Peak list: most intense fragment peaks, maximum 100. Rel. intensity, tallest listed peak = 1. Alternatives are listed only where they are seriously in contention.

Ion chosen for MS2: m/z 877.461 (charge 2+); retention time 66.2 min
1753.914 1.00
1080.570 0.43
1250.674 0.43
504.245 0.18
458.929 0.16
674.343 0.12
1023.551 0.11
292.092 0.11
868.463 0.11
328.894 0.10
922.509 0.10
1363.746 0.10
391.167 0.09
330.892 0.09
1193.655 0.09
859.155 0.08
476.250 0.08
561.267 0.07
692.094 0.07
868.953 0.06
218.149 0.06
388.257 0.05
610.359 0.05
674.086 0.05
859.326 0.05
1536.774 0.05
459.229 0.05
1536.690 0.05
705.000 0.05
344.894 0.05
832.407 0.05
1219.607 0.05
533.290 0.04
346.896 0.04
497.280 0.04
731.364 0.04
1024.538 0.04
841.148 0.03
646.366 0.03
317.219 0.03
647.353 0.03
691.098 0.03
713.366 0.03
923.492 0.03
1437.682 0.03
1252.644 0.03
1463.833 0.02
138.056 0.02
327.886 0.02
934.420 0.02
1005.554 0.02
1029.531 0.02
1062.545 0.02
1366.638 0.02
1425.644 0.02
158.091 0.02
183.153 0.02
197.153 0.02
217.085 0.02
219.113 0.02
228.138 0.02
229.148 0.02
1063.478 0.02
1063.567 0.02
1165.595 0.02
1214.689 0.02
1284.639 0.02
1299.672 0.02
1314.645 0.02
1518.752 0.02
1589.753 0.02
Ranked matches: {"SGM[Oxidation]VLGLGTGSTAAFAVAK": "secure, 99%"}
Calculated monoisotopic mass: 1752.9080 Da; Matched intensity: 71%; Backbone bonds with an ion: 11 of 18; Order not fixed by the main ion series: S1-M3, G10-A14, A18-K19
Explained peaks: p 1753.914, y12 1080.570, y14 1250.674, b5 504.245, b7 674.343, y11 1023.551, b3 292.092, p-H2O 2+ 868.463, y10 922.509, y15 1363.746, b4 391.167, y13 1193.655, a5 476.250, b6 561.267, p-NH3 2+ 868.953, y2 218.149, y4 388.257, b7-CH4SO 610.359, b17 1536.774, b9 832.407, b14 1219.607, b8 731.364, y3 317.219, b8-H2O 713.366, b16 1437.682, y11-H2O 1005.554, y12-H2O 1062.545, AF internal 219.113, b17-H2O 1518.752

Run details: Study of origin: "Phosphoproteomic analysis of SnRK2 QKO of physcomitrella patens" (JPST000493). Sample details: organism: Physcomitrella patens. Cleaved with trypsin. The measurements were made on TripleTOF 5600.